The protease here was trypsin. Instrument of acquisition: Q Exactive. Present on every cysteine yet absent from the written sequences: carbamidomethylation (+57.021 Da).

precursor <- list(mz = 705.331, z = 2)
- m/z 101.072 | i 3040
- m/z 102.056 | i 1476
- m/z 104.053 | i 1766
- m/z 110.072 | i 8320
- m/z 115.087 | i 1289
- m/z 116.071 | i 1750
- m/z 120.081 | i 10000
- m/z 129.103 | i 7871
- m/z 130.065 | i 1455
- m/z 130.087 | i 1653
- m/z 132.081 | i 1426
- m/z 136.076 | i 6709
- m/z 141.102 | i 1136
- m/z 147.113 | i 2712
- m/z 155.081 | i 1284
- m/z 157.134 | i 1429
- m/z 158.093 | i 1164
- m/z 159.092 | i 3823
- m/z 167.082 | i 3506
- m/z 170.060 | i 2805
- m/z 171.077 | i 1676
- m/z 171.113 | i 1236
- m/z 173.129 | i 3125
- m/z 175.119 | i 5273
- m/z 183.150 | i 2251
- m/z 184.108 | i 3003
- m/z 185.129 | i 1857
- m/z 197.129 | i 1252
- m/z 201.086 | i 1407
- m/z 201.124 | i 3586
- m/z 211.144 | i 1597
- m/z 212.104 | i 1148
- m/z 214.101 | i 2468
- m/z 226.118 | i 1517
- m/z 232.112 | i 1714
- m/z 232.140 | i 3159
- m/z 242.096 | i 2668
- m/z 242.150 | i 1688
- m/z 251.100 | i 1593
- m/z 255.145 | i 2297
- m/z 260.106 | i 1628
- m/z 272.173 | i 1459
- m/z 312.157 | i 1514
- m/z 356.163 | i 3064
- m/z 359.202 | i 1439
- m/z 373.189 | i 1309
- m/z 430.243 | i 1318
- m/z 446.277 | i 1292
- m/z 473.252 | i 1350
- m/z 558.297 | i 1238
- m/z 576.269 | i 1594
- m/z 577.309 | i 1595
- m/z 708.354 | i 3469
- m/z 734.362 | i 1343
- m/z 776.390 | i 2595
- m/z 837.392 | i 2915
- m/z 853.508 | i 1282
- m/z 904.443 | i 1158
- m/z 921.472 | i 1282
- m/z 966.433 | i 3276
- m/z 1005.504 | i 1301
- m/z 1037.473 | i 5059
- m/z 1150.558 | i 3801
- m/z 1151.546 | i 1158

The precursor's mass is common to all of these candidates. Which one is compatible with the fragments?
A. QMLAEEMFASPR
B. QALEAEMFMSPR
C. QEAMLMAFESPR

Chosen: A (QMLAEEMFASPR). For the b and y ions, the match counts are 12 for A, 3 for B and 4 for C.

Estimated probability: 99%
Peaks accounted for: a1 at 101.072, immonium E at 102.056, immonium M at 104.053, immonium F at 120.081, y1-NH3 at 158.093, y1 at 175.119, a2 at 232.112, b2-H2O at 242.096, y2-NH3 at 255.145, b2 at 260.106, y2 at 272.173, b3-NH3 at 356.163, y3 at 359.202, b3 at 373.189, y4 at 430.243, y5 at 577.309, y6 at 708.354, y7 at 837.392, y8 at 966.433, y9 at 1037.473, y10 at 1150.558